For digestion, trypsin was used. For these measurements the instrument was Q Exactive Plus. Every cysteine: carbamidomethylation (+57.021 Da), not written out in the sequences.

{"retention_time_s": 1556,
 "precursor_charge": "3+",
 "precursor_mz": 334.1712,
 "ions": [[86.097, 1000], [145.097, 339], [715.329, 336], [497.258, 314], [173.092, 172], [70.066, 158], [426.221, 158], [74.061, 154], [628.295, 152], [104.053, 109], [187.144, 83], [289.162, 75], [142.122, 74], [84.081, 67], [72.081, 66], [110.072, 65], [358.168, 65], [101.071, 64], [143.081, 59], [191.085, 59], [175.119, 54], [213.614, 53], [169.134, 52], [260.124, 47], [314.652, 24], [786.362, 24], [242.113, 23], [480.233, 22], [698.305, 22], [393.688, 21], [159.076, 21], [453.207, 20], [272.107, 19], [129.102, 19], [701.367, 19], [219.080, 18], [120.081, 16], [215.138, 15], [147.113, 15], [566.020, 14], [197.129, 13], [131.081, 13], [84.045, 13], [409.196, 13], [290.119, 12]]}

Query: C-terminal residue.
Residue: arginine (R).

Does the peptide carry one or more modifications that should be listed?
No reportable modification.

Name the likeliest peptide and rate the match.
ITASMAHNR
Assignment confidence: secure, 99%

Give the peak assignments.
- 74.06: imm(T)
- 86.10: imm(L/I)
- 104.05: imm(M)
- 110.07: imm(H)
- 131.08: internal AS-CO
- 145.10: internal TA-CO
- 159.08: internal AS
- 173.09: internal TA
- 175.12: y1
- 187.14: a2
- 191.09: internal SM-CO
- 197.13: b2-H2O
- 213.61: y3++
- 215.14: b2
- 219.08: internal SM
- 242.11: internal TAS-H2O
- 260.12: internal TAS
- 289.16: y2
- 314.65: y5++
- 358.17: y6++
- 393.69: y7++
- 409.20: y3-NH3
- 426.22: y3
- 480.23: y4-NH3
- 497.26: y4
- 628.30: y5
- 698.31: y6-NH3
- 715.33: y6
- 786.36: y7

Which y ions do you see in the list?
y1, y2, y3, y4, y5, y6 and y7.

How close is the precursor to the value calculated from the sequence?
Since the calculated m/z is 334.1713, the error works out to -0.2 ppm.

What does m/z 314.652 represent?
Peak m/z 314.652 -> y5++: the last 5 residues (MAHNR), charge 2+.